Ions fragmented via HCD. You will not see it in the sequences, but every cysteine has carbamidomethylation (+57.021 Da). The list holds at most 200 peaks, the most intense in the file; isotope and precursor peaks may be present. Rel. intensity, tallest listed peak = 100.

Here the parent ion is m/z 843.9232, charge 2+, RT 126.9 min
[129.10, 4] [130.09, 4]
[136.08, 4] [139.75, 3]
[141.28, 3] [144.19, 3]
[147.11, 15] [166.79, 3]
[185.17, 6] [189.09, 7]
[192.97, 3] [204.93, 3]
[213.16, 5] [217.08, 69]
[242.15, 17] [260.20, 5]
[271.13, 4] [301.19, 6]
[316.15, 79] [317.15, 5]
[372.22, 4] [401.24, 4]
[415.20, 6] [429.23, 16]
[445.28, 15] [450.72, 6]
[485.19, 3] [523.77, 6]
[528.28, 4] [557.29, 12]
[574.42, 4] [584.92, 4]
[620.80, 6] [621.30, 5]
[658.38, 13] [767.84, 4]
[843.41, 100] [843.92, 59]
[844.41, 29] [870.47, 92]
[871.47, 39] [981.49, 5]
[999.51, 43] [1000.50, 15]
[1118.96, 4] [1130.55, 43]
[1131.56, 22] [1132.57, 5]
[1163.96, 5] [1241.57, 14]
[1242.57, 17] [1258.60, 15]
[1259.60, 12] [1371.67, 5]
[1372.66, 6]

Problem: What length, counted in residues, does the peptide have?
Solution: 15 residues in total.

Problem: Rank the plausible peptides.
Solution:
* SEVLQMEPDNVNALK, 0.99

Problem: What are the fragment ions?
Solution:
129.10	y_1-18
130.09	y_1-17
147.11	y_1
185.17	int VL-28
189.09	a_2
213.16	int VL
217.08	b_2
242.15	int LQ
260.20	y_2
316.15	b_3
317.15	b_3+i
401.24	a_4
429.23	b_4
445.28	y_4
557.29	b_5
843.92	p^2
844.41	p^2+i
870.47	y_8
871.47	y_8+i
999.51	y_9
1130.55	y_10
1131.56	y_10+i
1241.57	y_11-17
1242.57	b_11
1258.60	y_11
1259.60	y_11+i

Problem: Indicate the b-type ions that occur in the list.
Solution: b2, b3, b4, b5 and b11.

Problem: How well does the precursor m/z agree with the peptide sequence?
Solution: Error +1.4 ppm vs. calculated m/z 843.9220.

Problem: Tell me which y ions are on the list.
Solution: y1, y2, y4, y8, y9, y10 and y11.